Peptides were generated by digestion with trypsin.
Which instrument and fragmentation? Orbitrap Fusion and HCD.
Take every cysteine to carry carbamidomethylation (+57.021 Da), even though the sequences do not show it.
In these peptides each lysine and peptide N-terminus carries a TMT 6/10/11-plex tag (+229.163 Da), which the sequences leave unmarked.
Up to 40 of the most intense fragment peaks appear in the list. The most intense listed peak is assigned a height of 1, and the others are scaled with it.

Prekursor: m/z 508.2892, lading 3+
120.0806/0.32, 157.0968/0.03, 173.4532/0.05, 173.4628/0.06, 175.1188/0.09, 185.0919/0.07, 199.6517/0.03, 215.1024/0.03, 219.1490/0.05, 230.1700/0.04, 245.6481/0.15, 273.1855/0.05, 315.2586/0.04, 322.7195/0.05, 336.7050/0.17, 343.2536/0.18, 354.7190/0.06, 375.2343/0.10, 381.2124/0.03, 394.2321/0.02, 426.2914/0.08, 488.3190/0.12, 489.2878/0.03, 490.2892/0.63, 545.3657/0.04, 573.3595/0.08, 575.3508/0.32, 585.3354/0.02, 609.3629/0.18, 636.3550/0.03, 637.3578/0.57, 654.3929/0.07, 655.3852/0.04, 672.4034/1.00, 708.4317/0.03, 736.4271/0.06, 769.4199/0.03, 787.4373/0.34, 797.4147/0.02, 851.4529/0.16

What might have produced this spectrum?
IM(ox)FVDPSLTVR, probability 0.99

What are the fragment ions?
F immonium (120.08), int(PS-CO) (157.10), y1 (175.12), int(PS) (185.09), int(VD) (215.10), intact tag (230.17), a1 (315.26), y6++ (336.71), b1 (343.25), y3 (375.23), b2-CH4SO (426.29), y4 (488.32), b2 (490.29), b3-CH4SO (573.36), y5 (575.35), a3 (609.36), b3 (637.36), y6-H2O (654.39), y6 (672.40), a4 (708.43), b4 (736.43), y7-H2O (769.42), y7 (787.44), b5 (851.45)